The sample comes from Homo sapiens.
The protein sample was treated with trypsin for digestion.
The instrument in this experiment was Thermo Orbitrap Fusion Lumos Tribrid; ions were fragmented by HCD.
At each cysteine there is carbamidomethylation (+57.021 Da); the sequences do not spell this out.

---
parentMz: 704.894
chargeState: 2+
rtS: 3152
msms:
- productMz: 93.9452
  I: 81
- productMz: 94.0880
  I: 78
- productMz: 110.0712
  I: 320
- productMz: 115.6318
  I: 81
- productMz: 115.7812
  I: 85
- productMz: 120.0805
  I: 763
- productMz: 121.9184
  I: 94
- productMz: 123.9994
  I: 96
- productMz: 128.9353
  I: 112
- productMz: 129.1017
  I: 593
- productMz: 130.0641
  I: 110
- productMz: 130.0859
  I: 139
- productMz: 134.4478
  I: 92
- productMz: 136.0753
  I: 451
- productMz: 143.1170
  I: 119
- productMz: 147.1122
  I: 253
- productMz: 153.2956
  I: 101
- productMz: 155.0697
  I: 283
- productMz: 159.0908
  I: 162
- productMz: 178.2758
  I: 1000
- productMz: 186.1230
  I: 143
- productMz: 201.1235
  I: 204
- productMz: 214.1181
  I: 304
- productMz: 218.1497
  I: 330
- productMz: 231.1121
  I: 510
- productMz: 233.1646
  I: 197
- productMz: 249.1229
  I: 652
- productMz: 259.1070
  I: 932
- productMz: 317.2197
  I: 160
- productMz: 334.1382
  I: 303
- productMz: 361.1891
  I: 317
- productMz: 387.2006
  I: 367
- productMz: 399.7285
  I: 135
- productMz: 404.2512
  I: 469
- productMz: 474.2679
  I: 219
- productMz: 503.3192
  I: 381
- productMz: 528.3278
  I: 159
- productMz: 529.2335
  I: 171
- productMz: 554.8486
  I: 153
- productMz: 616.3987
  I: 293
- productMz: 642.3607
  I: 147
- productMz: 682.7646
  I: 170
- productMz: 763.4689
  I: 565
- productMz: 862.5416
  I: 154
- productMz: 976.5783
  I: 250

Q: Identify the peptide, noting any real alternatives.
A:
#1 EFGVNVFIVSVAK, probability 0.99

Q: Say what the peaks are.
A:
| m/z | ion |
|---|---|
| 120.0805 | Imm-F |
| 129.1017 | y1-H2O |
| 130.0859 | y1-NH3 |
| 147.1122 | y1 |
| 186.1230 | int. VN-CO |
| 201.1235 | y2-NH3 |
| 214.1181 | int. VN |
| 218.1497 | y2 |
| 249.1229 | a2 |
| 259.1070 | b2-H2O |
| 317.2197 | y3 |
| 334.1382 | b3 |
| 361.1891 | int. NVF |
| 404.2512 | y4 |
| 474.2679 | int. NVFI |
| 503.3192 | y5 |
| 529.2335 | b5-H2O |
| 616.3987 | y6 |
| 763.4689 | y7 |
| 862.5416 | y8 |
| 976.5783 | y9 |

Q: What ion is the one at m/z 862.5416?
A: At m/z 862.5416: y8, corresponding to the last 8 residues (VFIVSVAK), charge 1+.

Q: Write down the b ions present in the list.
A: b3.

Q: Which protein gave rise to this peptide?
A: Cochlin (COCH, O43405), residues 291 to 303.

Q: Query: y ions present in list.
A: y1, y2, y3, y4, y5, y6, y7, y8 and y9.